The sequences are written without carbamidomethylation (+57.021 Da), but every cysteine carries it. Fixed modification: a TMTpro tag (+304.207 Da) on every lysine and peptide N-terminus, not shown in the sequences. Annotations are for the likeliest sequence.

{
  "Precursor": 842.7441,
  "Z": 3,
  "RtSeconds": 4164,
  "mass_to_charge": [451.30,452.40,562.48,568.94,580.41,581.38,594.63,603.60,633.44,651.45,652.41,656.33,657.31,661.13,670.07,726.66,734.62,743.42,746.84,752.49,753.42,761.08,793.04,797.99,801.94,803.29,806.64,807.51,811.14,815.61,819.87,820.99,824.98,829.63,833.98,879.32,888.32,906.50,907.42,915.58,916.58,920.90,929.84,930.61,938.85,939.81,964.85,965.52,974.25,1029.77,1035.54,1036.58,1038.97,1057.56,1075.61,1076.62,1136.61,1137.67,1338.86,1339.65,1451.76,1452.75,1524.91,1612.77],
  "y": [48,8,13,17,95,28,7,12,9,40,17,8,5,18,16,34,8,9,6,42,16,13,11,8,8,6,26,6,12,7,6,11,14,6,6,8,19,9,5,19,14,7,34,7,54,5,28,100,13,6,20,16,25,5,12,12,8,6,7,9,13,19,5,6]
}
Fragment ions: 451.30 [y1 +K], 580.41 [y2 +E], 651.45 [y3 +A], 752.49 [y4 +T], 915.58 [y5 +Y], 1075.61 [y6 +C], 811.14 [y11^2], 656.33 [b3 +STY], 743.42 [b4 +S], 906.50 [b5 +Y], 1035.54 [b6 +E], 1136.61 [b7 +T], 568.94 [b7^2], 670.07 [b9^2 +SD], 1451.76 [b10 +L], 726.66 [b10^2], 806.64 [b11^2 +C], 938.85 [b13^2 +YT], 974.25 [b14^2 +A], 562.48 [y2-H2O], 633.44 [y3-H2O], 1057.56 [y6-H2O], 801.94 [y11-H2O^2], 603.60 [b8-H2O^2], 661.13 [b9-H2O^2], 929.84 [b13-H2O^2], 452.40 [y1 isotope], 581.38 [y2 isotope], 753.42 [y4 isotope], 907.42 [b5 isotope], 1036.58 [b6 isotope], 1137.67 [b7 isotope]
Candidates, best first:
- STYSYETSDLCYTAEK (99%)
Chemical formula: C98[13C]14H170N20[15N]4O39S
Theoretical neutral mass: 2525.2129 Da
Matched intensity: 62%
Backbone bonds with an ion: 12 of 15
Source protein: Microtubule-associated protein 1B (MAP1B, P46821)
Location: 2055-2070
Organism: Homo sapiens
Observed mass: 2525.210 Da
Cleavage: one end was not made by the enzyme

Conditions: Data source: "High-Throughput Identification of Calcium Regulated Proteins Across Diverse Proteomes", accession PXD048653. The biological source of the sample is Homo sapiens. The sample: strain: HEK293T; material: cell lysate, soluble fraction after heating; treatment: thermal gradient 42-62 °C (PISA); fraction: 2. Proteolysis: trypsin. Measured on Orbitrap Eclipse (CID). The fragment scans are low resolution (about ±0.5 m/z).